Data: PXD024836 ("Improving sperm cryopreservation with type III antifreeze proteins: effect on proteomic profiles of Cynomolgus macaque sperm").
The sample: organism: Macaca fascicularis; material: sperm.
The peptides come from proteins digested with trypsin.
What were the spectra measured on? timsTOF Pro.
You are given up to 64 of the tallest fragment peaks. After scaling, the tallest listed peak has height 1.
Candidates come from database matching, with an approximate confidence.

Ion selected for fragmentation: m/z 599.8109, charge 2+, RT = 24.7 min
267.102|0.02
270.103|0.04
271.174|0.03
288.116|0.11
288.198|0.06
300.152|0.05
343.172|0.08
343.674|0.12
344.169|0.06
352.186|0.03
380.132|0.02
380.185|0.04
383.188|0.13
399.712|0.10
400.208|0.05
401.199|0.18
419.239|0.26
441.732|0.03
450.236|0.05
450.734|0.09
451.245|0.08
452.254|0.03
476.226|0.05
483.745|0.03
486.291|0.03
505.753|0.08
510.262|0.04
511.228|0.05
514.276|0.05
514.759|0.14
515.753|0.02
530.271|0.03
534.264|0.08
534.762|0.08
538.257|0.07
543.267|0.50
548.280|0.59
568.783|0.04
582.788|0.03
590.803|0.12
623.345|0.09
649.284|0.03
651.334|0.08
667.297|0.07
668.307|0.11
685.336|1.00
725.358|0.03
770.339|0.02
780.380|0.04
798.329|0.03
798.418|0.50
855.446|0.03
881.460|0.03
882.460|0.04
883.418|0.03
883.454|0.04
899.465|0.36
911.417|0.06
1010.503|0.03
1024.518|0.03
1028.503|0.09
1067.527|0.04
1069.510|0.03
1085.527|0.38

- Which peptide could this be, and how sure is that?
  IGETLHEMLR (secure)

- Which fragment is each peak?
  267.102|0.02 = unassigned
270.103|0.04 = internal GET-H2O
271.174|0.03 = y_2-NH3
288.116|0.11 = internal GET
288.198|0.06 = y_2
300.152|0.05 = b_3
343.172|0.08 = y_5++
343.674|0.12 = unassigned
344.169|0.06 = unassigned
352.186|0.03 = unassigned
380.132|0.02 = unassigned
380.185|0.04 = unassigned
383.188|0.13 = b_4-H2O
399.712|0.10 = y_6++
400.208|0.05 = unassigned
401.199|0.18 = b_4
419.239|0.26 = y_3
441.732|0.03 = unassigned
450.236|0.05 = y_7++
450.734|0.09 = unassigned
451.245|0.08 = unassigned
452.254|0.03 = unassigned
476.226|0.05 = unassigned
483.745|0.03 = unassigned
486.291|0.03 = unassigned
505.753|0.08 = y_8-H2O++
510.262|0.04 = unassigned
511.228|0.05 = internal LHEM
514.276|0.05 = b_5
514.759|0.14 = y_8++
515.753|0.02 = unassigned
530.271|0.03 = y_4-H2O
534.264|0.08 = y_9-H2O++
534.762|0.08 = y_9-H2O++ 13C
538.257|0.07 = unassigned
543.267|0.50 = y_9++
548.280|0.59 = y_4
568.783|0.04 = unassigned
582.788|0.03 = unassigned
590.803|0.12 = p-H2O++
623.345|0.09 = a_6
649.284|0.03 = unassigned
651.334|0.08 = b_6
667.297|0.07 = unassigned
668.307|0.11 = y_5-NH3
685.336|1.00 = y_5
725.358|0.03 = unassigned
770.339|0.02 = unassigned
780.380|0.04 = b_7
798.329|0.03 = unassigned
798.418|0.50 = y_6
855.446|0.03 = unassigned
881.460|0.03 = y_7-H2O
882.460|0.04 = unassigned
883.418|0.03 = a_8
883.454|0.04 = unassigned
899.465|0.36 = y_7
911.417|0.06 = b_8
1010.503|0.03 = y_8-H2O
1024.518|0.03 = unassigned
1028.503|0.09 = y_8
1067.527|0.04 = unassigned
1069.510|0.03 = unassigned
1085.527|0.38 = y_9

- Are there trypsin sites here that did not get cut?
  None present.

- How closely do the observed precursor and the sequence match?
  We calculate m/z 599.8161, so the error is -8.6 ppm.